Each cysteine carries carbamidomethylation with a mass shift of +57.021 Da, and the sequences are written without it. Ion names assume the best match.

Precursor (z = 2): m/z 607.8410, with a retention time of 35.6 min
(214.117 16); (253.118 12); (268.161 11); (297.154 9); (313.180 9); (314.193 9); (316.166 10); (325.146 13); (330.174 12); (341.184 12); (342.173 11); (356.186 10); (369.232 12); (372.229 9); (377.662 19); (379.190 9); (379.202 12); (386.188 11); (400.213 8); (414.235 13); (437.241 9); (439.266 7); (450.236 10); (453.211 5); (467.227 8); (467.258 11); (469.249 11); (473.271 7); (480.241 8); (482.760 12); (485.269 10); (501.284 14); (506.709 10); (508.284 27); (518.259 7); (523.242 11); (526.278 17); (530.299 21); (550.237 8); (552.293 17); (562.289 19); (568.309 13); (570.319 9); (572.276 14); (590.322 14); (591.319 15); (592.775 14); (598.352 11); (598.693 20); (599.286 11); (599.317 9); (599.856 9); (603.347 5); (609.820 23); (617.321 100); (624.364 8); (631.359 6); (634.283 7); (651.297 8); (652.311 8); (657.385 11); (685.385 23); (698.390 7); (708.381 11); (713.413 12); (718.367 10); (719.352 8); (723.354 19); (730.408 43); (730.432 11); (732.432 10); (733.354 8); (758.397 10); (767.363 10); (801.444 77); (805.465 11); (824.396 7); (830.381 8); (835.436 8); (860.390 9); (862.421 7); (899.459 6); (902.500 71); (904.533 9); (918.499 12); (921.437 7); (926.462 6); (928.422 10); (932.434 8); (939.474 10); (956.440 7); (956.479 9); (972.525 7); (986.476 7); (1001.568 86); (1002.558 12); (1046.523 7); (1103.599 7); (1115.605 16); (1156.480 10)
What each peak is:
473.27 → y_5
530.30 → y_6 +G
617.32 → y_7 +S
730.41 → y_8 +I
801.44 → y_9 +A
902.50 → y_10 +T
1001.57 → y_11 +V
501.28 → y_11++
1115.61 → y_12 +N
214.12 → b_2 +VN
414.24 → b_4 +VT
485.27 → b_5 +A
598.35 → b_6 +I
685.39 → b_7 +S
467.26 → b_5-H2O
599.32 → p-NH3++
ID: VNVTAISGPATGK - secure
PTMs: none
Chemical formula: C52H91N15O18
Monoisotopic mass: 1213.6667 Da
Error: +0.7 ppm
Bonds covered: 8 of 12
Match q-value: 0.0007
Protein: Hypothetical lipoprotein (Fjoh_3417, A5FEE3)
Measured neutral mass: 1213.667 Da
Order taken from the database: P9-K13

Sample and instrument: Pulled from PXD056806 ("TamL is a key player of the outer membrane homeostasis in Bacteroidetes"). Taxonomy: Flavobacterium johnsoniae. Proteins were cut into peptides with trypsin. For these measurements the instrument was timsTOF Pro.